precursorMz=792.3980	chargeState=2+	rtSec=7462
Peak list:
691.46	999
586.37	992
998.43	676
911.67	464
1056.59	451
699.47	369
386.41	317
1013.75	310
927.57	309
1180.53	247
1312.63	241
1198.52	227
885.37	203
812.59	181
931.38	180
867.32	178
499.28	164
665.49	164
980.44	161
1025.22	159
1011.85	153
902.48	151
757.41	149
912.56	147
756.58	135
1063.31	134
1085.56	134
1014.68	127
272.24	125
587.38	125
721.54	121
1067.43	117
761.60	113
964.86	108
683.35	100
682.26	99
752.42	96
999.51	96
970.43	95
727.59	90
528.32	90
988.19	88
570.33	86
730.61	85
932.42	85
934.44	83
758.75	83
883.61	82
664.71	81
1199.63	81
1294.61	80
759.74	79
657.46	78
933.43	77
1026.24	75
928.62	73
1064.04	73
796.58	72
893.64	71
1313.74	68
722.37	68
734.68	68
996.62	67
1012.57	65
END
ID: DSPDIEDLLSLNPR [very strong]
Mods: none | Molecular formula: C67H110N18O26 | Theoretical neutral mass: 1582.7839 Da | Precursor error: -1.5 ppm | Bonds covered: 9 of 13 | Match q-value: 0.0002 | Protein: Dihydropyrimidine dehydrogenase [NADP(+)] (su(r), Q4TWT4) | Position in protein: 10-23 | Precursor neutral mass: 1582.781 Da | Residues whose order the peaks leave open: D1-S2, P3-I5, P13-R14
Peaks accounted for: y2 = 272.24, y3 = 386.41, y4 = 499.28, y5 = 586.37, y6 = 699.47, y7 = 812.59, y8 = 927.57, y9 = 1056.59, y12²⁺ = 691.46, b5 = 528.32, b6 = 657.46, b8 = 885.37, b9 = 998.43, b10 = 1085.56, b11 = 1198.52, b12 = 1312.63, b8-H2O = 867.32, b9-H2O = 980.44, b10-H2O = 1067.43, b11-H2O = 1180.53, b12-H2O = 1294.61, y5+i = 587.38, y8+i = 928.62, b9+i = 999.51, b11+i = 1199.63, b12+i = 1313.74

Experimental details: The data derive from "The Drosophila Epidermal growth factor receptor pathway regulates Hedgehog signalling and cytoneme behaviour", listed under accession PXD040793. Sample source (organism): Drosophila melanogaster. Recorded for this sample: material: whole larvae; genotype: act-Gal4, Gal80ts > UAS-Ihog-RFP; treatment: RFP-Trap pull-down of Ihog-RFP; time: 18 h transgene expression; extract: RFP-Trap immunoprecipitate. Digestion was done with trypsin. Setup: LTQ Orbitrap Velos, CID. Fragment m/z values are accurate only to about 0.5.